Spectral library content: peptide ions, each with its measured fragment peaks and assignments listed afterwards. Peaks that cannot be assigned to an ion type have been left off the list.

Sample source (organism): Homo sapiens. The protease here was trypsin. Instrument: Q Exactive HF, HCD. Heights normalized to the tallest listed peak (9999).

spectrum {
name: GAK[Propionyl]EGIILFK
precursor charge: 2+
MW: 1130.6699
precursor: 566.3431
|m/z (Th)|I|annotation|
|---|---|---|
|84.045|995|imm E-H2O|
|84.082|4443|imm K-NH3|
|86.097|9999|imm L/I|
|101.072|1399|a2|
|102.056|1341|imm E|
|120.082|3296|imm F|
|129.067|696|b2|
|129.103|2951|y1-H2O|
|130.087|980|y1-NH3|
|147.114|1794|y1|
|284.197|731|GII internal|
|294.181|1992|y2|
|313.188|2629|b3|
|314.175|612|K[Propionyl]E internal|
|407.267|1372|y3|
|502.316|753|y8 2+|
|520.352|580|y4|
|690.462|2193|y6|
|819.501|2356|y7|
}
Probability: 90%